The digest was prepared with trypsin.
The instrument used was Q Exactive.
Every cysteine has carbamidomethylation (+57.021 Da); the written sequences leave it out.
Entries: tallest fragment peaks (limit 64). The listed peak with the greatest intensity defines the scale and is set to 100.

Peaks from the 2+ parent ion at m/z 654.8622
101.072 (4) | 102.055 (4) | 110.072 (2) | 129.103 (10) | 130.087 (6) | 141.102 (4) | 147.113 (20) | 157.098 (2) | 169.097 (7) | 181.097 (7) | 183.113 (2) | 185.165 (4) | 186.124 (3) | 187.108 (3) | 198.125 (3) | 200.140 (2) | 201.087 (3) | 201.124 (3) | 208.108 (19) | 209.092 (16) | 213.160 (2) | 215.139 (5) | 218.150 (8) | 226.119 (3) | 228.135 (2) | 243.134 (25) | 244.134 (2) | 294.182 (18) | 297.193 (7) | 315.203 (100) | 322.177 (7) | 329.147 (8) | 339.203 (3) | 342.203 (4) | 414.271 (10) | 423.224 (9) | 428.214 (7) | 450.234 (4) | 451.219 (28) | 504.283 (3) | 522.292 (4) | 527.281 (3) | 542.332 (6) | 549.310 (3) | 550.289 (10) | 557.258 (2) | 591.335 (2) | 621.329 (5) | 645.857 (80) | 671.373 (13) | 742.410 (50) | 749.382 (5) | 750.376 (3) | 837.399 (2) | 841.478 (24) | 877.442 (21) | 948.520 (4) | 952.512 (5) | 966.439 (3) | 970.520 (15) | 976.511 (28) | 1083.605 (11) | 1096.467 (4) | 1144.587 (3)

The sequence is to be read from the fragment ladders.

From precursor m/z 654.8622 and charge 2+, the neutral mass comes to 1307.710 Da.

We read the y series from the C-terminus, starting from water plus a proton (19.018):
y1 147.113: +128.095 = K
y2 218.150: +71.037 = A
y3 315.203: +97.053 = P
y4 414.271: +99.068 = V
y5 542.332: +128.061 = Q
y6 671.373: +129.041 = E
y7 742.410: +71.037 = A
y8 841.478: +99.068 = V
y9 970.520: +129.042 = E
y10 1083.605: +113.085 = L/I
Remainder from the last y ion to MH+: 225.11 = perhaps P + Q (order unknown)

For the b series, read from the N-terminus and start from a proton (1.007):
b2 226.119: +225.112 = perhaps P + Q (order unknown)
b3 339.203: +113.084 = L/I

Putting the steps together: [225.112 Da]LEVAEQVPAK. This is not a full sequence. Each L may be isoleucine.

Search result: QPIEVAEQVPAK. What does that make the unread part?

225.112 Da is QP, whose residues add up to 225.111.
The whole peptide comes to 1307.709 Da, against 1307.710 measured.

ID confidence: confident
Matched peaks:
- a1, 101.072
- imm E, 102.055
- y1-H2O, 129.103
- y1-NH3, 130.087
- int. PA-CO, 141.102
- y1, 147.113
- int. PA, 169.097
- a2, 198.125
- y2-H2O, 200.140
- int. AE, 201.087
- y2-NH3, 201.124
- b2-H2O, 208.108
- b2-NH3, 209.092
- int. IE-CO, 215.139
- y2, 218.150
- b2, 226.119
- int. QV, 228.135
- int. IE, 243.134
- int. IE isotope, 244.134
- y3-H2O, 297.193
- y3, 315.203
- b3-NH3, 322.177
- int. AEQ, 329.147
- b3, 339.203
- int. IEV, 342.203
- y4, 414.271
- int. VAEQ, 428.214
- b4-H2O, 450.234
- b4-NH3, 451.219
- y5, 542.332
- b5-H2O, 549.310
- b5-NH3, 550.289
- b6-NH3, 621.329
- precursor-H2O++, 645.857
- y6, 671.373
- y7, 742.410
- b7-H2O, 749.382
- b7-H2O isotope, 750.376
- y8, 841.478
- b8-H2O, 877.442
- y9-H2O, 952.512
- y9, 970.520
- b9-H2O, 976.511
- y10, 1083.605